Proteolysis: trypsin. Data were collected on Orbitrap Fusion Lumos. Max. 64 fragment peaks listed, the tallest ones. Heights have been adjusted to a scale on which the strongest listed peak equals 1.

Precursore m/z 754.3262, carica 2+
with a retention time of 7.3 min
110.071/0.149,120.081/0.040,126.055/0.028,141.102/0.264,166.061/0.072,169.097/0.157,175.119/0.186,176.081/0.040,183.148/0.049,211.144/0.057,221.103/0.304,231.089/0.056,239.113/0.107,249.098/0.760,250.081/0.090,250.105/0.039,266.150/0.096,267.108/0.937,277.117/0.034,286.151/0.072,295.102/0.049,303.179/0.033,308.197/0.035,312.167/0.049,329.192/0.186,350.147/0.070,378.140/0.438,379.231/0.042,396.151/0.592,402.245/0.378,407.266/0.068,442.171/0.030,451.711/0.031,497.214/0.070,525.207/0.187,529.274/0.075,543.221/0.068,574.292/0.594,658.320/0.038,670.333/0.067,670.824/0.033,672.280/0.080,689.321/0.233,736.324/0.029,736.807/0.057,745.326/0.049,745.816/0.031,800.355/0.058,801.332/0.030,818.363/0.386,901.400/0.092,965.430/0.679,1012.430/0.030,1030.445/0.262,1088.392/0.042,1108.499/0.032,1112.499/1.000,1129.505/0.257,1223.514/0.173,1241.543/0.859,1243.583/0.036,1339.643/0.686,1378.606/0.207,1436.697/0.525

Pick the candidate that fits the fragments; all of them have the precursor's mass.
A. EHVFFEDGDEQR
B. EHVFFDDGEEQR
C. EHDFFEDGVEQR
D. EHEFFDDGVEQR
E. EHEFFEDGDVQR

EHEFFEDGDVQR, candidate E. Tally of matched b and y ions: 5 for A, 5 for B, 5 for C, 10 for D and 13 for E.

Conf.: firm, 99%
Ion assignments: y1 +R 175.119, y2 +Q 303.179, y3 +V 402.245, y5 +GD 574.292, y6 +D 689.321, y7 +E 818.363, y8 +F 965.430, y9 +F 1112.499, y10 +E 1241.543, y11 +H 1378.606, b2 +EH 267.108, b3 +E 396.151, b4 +F 543.221, y2-NH3 286.151, y7-H2O 800.355, b2-H2O 249.098, b3-H2O 378.140, b4-H2O 525.207, b5-H2O 672.280, b9-H2O 1088.392, a2 239.113, p-H2O++ 745.326, p-NH3++ 745.816, internal-EF 277.117, Imm-H 110.071, Imm-F 120.081